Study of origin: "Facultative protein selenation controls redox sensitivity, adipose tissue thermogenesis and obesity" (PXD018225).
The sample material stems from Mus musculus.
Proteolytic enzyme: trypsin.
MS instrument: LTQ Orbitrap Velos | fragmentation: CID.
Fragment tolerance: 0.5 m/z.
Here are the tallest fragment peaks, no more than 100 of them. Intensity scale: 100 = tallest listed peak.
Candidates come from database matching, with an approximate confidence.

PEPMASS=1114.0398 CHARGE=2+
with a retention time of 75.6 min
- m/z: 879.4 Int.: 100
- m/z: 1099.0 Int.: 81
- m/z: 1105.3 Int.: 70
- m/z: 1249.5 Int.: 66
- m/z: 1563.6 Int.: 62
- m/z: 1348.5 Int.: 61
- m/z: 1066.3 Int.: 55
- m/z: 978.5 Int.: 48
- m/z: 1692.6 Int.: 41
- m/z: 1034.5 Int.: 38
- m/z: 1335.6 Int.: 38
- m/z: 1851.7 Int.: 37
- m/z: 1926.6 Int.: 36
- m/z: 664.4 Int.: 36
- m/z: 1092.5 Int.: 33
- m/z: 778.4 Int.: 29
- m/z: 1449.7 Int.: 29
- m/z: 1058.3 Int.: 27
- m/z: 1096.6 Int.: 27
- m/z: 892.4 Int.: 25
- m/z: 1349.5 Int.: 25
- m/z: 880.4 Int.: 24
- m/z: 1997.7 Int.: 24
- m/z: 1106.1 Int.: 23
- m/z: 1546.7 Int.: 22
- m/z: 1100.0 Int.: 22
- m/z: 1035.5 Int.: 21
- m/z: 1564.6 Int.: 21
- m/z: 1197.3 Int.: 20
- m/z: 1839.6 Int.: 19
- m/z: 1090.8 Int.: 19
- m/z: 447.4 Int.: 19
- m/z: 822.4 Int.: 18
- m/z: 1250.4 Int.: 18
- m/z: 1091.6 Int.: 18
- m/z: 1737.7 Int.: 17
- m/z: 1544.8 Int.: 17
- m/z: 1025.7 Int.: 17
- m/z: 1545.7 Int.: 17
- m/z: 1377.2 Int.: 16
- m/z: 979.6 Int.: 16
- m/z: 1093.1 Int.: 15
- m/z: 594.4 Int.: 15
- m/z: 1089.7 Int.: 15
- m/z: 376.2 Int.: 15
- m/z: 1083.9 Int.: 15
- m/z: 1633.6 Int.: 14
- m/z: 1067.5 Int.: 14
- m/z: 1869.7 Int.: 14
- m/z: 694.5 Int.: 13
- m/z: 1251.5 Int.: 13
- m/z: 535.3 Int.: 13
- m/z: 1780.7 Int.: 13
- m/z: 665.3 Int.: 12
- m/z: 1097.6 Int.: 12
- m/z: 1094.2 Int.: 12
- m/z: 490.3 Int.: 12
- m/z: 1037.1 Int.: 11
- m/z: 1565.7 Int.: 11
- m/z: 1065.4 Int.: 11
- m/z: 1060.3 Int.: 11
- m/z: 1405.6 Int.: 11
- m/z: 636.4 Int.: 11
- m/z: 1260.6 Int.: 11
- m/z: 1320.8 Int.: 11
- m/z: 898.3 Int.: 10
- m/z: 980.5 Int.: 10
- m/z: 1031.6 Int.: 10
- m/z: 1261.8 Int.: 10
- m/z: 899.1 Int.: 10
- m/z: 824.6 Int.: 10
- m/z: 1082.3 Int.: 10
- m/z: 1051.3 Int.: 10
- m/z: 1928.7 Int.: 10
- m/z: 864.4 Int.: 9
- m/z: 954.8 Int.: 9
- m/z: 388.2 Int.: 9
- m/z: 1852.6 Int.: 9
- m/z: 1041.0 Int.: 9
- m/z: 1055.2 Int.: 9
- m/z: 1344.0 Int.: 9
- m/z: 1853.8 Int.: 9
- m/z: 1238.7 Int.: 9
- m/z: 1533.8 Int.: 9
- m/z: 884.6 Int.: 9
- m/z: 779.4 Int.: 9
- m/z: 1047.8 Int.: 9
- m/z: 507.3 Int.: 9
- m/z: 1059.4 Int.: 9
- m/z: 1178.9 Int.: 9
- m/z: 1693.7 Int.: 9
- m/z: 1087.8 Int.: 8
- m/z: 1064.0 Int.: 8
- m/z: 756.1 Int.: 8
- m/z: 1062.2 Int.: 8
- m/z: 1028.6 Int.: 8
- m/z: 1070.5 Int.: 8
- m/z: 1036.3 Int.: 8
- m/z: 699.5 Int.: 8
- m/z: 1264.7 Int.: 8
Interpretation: [TMT6plex]-ASFENNC[Nethylmaleimide]EVGC[Nethylmaleimide]FAK[TMT6plex]
Confidence: very strong, 99%
Mods: a TMT 6/10/11-plex tag on the N-terminus, N-ethylmaleimide on C7, N-ethylmaleimide on C11 and a TMT 6/10/11-plex tag on K14; Formula: C92[13C]8H149N21[15N]2O30S2; Cleavages seen: 12 of 13; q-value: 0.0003; Organism: Mus musculus; Observed mass: 2226.065 Da; Residues the ladder does not order: C7-E8
Assigned peaks: {"376.2": "y1", "388.2": "b2", "447.4": "y2", "507.3": "a3", "535.3": "b3", "594.4": "y3", "636.4": "a4", "664.4": "b4", "665.3": "b4 13C", "778.4": "b5", "779.4": "b5 13C", "822.4": "y4", "864.4": "a6", "879.4": "y5", "880.4": "y5 13C", "892.4": "b6", "978.5": "y6", "979.6": "y6 13C", "1092.5": "a7", "1105.3": "prec-H2O²⁺", "1249.5": "b8", "1250.4": "b8 13C", "1335.6": "y8", "1348.5": "b9", "1349.5": "b9 13C", "1405.6": "b10", "1449.7": "y9", "1563.6": "y10", "1564.6": "y10 13C", "1633.6": "b11", "1692.6": "y11", "1693.7": "y11 13C", "1780.7": "b12", "1839.6": "y12", "1851.7": "b13", "1852.6": "b13 13C", "1926.6": "y13"}